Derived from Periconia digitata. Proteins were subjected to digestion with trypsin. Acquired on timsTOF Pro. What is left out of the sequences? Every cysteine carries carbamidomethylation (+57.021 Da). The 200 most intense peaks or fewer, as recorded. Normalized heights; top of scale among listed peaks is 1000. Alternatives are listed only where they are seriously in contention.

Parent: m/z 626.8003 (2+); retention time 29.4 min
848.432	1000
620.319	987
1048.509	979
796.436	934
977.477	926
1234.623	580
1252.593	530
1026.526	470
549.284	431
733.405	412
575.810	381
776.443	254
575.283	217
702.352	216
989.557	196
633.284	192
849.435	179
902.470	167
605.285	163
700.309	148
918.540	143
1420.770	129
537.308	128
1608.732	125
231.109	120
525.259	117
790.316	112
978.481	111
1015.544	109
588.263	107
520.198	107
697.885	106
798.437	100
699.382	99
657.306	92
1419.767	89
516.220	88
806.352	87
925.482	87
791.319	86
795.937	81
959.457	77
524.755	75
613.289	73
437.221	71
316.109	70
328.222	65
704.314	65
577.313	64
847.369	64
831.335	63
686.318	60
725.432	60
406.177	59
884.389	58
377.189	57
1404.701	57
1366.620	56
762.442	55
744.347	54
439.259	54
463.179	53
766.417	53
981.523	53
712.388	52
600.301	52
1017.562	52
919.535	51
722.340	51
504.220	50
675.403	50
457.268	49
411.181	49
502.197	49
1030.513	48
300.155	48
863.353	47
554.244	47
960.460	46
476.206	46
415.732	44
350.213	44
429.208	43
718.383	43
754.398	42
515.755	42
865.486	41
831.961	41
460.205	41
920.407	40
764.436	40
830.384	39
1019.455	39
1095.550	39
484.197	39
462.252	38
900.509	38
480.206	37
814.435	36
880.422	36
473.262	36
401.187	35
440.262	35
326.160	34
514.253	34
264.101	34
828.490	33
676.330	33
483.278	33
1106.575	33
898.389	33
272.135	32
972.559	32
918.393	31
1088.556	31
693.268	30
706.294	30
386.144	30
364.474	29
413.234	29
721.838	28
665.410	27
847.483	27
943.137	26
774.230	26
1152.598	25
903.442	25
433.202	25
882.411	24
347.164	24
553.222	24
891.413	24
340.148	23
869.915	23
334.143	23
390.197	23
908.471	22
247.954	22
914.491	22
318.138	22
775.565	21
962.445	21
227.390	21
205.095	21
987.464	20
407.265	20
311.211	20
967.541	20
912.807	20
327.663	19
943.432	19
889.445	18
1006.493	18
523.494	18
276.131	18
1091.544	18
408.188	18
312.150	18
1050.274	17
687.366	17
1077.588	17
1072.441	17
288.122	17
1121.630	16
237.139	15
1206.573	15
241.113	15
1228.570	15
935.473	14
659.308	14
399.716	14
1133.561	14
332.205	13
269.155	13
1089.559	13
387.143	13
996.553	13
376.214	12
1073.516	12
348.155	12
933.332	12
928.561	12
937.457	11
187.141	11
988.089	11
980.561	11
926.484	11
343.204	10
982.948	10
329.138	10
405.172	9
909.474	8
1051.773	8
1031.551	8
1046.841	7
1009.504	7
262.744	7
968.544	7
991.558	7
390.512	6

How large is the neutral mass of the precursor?
Result 1251.586 Da; calc: (m/z − 1.00728) × 2.

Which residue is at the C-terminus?
Lysine, written K.

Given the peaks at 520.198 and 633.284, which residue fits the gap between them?
It works out to 113.086, which fits leucine or isoleucine (L/I) (residue mass 113.084).

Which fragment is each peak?
462.25 y4+, 549.28 y5+, 620.32 y6+, 733.41 y7+, 848.43 y8+, 977.48 y9+, 1048.51 y10+, 524.76 y10++, 205.10 b2+, 276.13 b3+, 405.17 b4+, 520.20 b5+, 633.28 b6+, 704.31 b7+, 920.41 b9+, 1019.46 b10+, 959.46 y9-H2O+, 1030.51 y10-H2O+, 515.76 y10-H2O++, 502.20 b5-H2O+, 686.32 b7-H2O+, 605.29 a6+, 676.33 a7+, 1252.59 parent+, 300.16 internal DIA, 316.11 internal AED, 348.16 internal FAE, 463.18 internal FAED, 849.44 y8+ M+1, 960.46 y9-H2O+ M+1, 978.48 y9+ M+1

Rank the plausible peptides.
GFAEDIASEVSK
Posterior probability: 99%
Other candidates: n/a

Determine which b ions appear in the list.
b2, b3, b4, b5, b6, b7, b9 and b10.

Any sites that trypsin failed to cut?
Count: 0.